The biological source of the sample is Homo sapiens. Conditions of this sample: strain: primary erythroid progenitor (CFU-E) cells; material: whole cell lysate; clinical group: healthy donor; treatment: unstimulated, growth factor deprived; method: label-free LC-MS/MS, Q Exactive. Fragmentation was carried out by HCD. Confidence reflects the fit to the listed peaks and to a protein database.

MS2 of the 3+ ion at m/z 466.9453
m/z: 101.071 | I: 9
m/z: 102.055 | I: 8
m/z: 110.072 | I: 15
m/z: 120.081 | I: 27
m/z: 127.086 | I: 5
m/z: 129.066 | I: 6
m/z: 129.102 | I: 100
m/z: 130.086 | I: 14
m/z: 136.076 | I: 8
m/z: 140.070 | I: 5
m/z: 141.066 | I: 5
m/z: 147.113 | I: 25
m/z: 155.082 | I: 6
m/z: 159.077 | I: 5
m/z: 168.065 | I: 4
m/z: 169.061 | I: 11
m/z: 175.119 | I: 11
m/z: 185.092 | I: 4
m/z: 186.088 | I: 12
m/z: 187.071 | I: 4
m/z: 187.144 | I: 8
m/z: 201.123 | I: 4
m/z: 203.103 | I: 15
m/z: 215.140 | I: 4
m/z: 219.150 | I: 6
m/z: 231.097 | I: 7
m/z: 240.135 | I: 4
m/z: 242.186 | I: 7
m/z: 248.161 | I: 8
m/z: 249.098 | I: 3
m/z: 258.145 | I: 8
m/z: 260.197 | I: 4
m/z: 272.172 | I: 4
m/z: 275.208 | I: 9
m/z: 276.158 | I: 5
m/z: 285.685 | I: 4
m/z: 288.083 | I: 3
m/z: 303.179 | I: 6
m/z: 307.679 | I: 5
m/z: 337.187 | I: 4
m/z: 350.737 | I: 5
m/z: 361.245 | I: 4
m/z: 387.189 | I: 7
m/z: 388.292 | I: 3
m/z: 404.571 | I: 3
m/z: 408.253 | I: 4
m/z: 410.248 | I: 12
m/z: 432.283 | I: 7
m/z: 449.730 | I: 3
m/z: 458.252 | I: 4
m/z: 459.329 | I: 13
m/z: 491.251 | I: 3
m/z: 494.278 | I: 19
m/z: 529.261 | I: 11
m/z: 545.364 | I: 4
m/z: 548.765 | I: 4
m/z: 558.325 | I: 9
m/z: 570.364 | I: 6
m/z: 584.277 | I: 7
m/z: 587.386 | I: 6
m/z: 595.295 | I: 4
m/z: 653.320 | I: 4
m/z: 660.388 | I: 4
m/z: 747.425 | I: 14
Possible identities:
#1 (+42.01)-KLKGDDLQAIKK	0.85
Chemical formula: C62H111N17O19 | Calculated mass: 1397.8242 Da | Error: -7.2 ppm | Intensity explained: 43% | Bond coverage: 10 of 11 | From protein: Heterogeneous nuclear ribonucleoproteins C1/C2 (HNRNPC, P07910) | Position in protein: 187-198 | Measured neutral mass: 1397.814 Da
What each peak is: 101.071 -> immonium Q; 129.102 -> y1-H2O; 130.086 -> y1-NH3; 147.113 -> y1; 275.208 -> y2; 285.685 -> y5-NH3 2+; 288.083 -> int. GDD; 350.737 -> y6 2+; 388.292 -> y3; 408.253 -> y7 2+; 410.248 -> y11 3+; 459.329 -> y4; 494.278 -> y9 2+; 558.325 -> y10 2+; 570.364 -> y5-NH3; 587.386 -> y5